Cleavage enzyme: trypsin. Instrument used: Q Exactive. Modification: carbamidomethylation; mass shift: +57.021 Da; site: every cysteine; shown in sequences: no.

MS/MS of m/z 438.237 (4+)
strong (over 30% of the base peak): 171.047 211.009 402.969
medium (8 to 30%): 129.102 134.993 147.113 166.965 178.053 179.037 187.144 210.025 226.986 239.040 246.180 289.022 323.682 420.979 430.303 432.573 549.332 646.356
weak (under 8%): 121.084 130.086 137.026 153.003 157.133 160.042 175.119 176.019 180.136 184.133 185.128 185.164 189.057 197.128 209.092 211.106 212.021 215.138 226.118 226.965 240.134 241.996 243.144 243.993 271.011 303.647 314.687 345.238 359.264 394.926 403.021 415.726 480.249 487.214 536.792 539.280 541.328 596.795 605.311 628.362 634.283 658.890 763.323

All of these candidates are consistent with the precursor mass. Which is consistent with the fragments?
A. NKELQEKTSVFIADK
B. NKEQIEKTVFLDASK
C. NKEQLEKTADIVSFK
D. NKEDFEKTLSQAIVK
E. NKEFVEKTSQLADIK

It's D: NKEDFEKTLSQAIVK. Count the b and y ions that match: 2 for A, 2 for B, 2 for C, 10 for D and 2 for E.

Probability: 0.90
Fragment matches:
147.11 y1
246.18 y2
359.26 y3
180.14 y3^2+
430.30 y4
243.14 b2
487.21 b4
634.28 b5
763.32 b6
596.80 b10^2+
129.10 y1-H2O
130.09 y1-NH3
541.33 y5-NH3
628.36 y6-NH3
314.69 y6-NH3^2+
226.12 b2-NH3